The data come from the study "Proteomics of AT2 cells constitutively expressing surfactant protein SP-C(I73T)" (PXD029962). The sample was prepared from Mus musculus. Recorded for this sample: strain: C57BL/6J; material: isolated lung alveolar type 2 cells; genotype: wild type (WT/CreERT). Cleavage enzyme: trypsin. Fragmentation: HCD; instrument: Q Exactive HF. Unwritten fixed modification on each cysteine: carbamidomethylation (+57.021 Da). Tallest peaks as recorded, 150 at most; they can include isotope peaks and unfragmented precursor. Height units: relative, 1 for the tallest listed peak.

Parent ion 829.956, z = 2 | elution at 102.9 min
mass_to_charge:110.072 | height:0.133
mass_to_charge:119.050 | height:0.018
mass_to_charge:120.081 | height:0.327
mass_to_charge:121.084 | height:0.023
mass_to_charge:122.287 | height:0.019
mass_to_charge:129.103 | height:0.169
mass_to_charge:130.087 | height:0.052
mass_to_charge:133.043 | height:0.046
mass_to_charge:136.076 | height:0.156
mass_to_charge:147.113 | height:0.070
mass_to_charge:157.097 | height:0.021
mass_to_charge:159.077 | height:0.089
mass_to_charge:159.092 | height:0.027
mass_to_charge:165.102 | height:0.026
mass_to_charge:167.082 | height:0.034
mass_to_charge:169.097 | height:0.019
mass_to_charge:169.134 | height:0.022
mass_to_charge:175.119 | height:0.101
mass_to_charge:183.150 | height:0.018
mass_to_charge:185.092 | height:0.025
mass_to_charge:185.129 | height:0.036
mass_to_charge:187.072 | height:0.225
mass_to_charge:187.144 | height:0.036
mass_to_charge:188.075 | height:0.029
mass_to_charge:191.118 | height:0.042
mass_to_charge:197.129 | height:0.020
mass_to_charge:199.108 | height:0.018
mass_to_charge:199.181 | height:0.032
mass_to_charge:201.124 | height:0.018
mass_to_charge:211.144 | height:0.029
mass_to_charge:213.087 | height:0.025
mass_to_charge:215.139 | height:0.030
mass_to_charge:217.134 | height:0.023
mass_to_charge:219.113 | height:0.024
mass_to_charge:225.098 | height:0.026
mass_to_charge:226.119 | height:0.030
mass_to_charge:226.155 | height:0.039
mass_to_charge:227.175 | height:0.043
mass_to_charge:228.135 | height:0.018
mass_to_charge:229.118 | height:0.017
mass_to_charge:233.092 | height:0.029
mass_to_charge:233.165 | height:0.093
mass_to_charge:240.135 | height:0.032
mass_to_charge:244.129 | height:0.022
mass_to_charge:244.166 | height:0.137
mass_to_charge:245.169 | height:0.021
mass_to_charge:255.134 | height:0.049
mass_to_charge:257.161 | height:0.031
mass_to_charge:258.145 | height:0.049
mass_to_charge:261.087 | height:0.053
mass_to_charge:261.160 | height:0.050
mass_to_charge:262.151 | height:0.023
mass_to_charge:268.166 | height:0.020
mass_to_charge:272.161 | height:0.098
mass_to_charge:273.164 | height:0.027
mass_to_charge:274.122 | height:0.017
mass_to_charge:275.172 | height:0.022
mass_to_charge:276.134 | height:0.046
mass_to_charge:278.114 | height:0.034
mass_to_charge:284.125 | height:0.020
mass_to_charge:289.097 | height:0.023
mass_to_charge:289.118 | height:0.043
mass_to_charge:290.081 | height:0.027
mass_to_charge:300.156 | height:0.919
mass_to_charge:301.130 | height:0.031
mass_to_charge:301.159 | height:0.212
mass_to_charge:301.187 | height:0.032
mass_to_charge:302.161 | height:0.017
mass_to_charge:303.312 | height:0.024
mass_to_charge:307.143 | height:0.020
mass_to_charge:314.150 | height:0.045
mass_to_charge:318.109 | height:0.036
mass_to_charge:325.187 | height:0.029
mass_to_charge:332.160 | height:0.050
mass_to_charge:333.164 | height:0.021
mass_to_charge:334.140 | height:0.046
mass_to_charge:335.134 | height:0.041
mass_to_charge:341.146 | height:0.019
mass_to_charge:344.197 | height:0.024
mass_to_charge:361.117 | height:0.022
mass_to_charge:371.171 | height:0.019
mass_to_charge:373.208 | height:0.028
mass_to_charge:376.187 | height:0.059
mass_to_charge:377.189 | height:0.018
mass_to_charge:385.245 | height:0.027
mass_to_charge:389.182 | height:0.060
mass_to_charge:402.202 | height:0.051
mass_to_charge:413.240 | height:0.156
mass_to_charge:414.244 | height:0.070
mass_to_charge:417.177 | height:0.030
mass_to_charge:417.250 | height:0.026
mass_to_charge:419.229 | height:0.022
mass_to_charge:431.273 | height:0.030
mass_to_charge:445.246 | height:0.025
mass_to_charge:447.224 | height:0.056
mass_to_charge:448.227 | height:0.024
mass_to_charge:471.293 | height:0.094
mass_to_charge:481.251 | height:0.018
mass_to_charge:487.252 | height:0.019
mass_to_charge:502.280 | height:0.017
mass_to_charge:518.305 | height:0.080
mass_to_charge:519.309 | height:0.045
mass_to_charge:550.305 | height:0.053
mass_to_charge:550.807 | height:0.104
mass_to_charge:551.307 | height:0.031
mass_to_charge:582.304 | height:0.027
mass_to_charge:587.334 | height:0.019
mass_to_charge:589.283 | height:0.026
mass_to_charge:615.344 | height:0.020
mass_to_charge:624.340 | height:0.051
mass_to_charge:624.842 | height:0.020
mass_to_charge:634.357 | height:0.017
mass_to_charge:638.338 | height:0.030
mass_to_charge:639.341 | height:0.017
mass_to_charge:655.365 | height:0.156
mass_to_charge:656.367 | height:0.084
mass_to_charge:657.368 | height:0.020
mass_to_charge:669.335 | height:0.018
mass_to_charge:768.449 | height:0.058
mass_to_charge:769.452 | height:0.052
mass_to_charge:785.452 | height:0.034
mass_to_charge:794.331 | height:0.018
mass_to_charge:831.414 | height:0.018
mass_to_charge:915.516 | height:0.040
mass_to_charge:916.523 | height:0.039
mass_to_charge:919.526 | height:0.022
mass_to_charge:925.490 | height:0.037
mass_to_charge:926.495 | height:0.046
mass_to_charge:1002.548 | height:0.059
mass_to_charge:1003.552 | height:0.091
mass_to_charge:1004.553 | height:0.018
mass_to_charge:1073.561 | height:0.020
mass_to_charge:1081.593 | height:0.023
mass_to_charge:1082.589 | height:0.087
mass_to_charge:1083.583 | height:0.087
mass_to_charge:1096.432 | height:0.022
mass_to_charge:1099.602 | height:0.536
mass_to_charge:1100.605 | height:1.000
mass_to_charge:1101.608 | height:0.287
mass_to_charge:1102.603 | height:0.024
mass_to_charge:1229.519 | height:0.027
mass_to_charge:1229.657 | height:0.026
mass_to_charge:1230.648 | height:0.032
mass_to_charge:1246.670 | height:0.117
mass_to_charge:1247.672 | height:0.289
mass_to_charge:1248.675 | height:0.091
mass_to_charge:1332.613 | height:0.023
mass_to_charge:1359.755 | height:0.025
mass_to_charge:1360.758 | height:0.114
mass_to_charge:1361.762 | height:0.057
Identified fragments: [(175.119, "y1"), (431.273, "y3"), (518.305, "y4"), (655.365, "y5"), (768.449, "y6"), (915.516, "y7"), (1002.548, "y8"), (1099.602, "y9"), (550.305, "y9^2"), (1246.670, "y10"), (1359.755, "y11"), (187.072, "b2"), (300.156, "b3"), (413.240, "b4"), (638.338, "y5-NH3"), (1081.593, "y9-H2O"), (159.077, "a2"), (272.161, "a3"), (385.245, "a4"), (157.097, "internal PS-CO"), (167.082, "internal PS-H2O"), (185.092, "internal PS"), (185.129, "internal AI"), (199.181, "internal IL-CO"), (225.098, "internal HS"), (227.175, "internal IL"), (233.165, "internal LF-CO"), (257.161, "internal QK"), (261.160, "internal LF"), (314.150, "internal FPS-H2O"), (332.160, "internal FPS"), (445.246, "internal LFPS"), (481.251, "internal HSQK"), (582.304, "internal PSFIH"), (669.335, "internal PSFIHS"), (110.072, "imm H"), (120.081, "imm F"), (121.084, "imm F iso1"), (188.075, "b2 iso1"), (273.164, "a3 iso1"), (301.159, "b3 iso1"), (302.161, "b3 iso2"), (333.164, "internal FPS iso1"), (414.244, "b4 iso1"), (519.309, "y4 iso1"), (639.341, "y5-NH3 iso1"), (656.367, "y5 iso1"), (657.368, "y5 iso2"), (769.452, "y6 iso1"), (916.523, "y7 iso1")]
Sequence: DAILFPSFIHSQKR (50%) or DALLFPSFIHSQKR (50%)
I/L variants: identical fragment masses.
Observed mass: 1657.897 Da